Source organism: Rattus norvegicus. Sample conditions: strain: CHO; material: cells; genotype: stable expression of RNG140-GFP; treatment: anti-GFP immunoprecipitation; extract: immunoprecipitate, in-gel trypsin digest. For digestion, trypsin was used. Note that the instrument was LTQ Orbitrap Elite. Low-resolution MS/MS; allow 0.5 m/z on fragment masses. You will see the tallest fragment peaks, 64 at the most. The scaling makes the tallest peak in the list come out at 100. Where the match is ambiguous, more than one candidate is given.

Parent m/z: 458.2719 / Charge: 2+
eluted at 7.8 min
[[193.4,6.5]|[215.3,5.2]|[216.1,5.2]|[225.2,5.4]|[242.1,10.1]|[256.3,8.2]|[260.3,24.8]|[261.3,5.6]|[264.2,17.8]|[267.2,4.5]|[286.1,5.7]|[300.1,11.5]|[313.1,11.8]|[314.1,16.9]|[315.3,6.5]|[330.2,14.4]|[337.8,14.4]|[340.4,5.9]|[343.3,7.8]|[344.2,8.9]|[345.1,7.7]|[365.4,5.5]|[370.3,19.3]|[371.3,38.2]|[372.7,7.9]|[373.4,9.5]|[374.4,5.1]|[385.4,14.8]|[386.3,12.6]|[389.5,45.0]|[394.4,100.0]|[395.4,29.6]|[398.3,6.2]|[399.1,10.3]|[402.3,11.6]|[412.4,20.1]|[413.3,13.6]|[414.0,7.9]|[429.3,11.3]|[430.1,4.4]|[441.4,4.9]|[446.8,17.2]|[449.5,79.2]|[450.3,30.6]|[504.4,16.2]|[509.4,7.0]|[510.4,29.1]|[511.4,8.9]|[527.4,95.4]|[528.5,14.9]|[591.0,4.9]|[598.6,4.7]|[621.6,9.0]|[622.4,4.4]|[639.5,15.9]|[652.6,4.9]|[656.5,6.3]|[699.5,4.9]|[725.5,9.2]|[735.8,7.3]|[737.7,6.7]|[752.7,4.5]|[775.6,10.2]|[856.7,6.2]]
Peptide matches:
  RRVDQ[+0.9840]LK, probability 98%
Mods: deamidation on Q5 | Molecular formula: C38H70N14O12 | Error: -0.6 ppm | Explained intensity: 52% | Bond coverage: 4 of 6 | From protein: Keratin, type II cytoskeletal 1 (KRT1, P04264) | Location: 240-246 | Residues whose order the peaks leave open: L6-K7
Fragment matches: 394.4 b(3)-H2O; 527.4 b(4); 449.5 precursor-H2O(2+); 389.5 y(3); 371.3 y(3)-H2O; 510.4 b(4)-NH3; 260.3 y(2); 412.4 b(3); 504.4 y(4); 639.5 b(5)-NH3; 528.5 b(4) 13C; 313.1 b(2); 511.4 b(4)-NH3 13C; 509.4 b(4)-H2O; 656.5 b(5)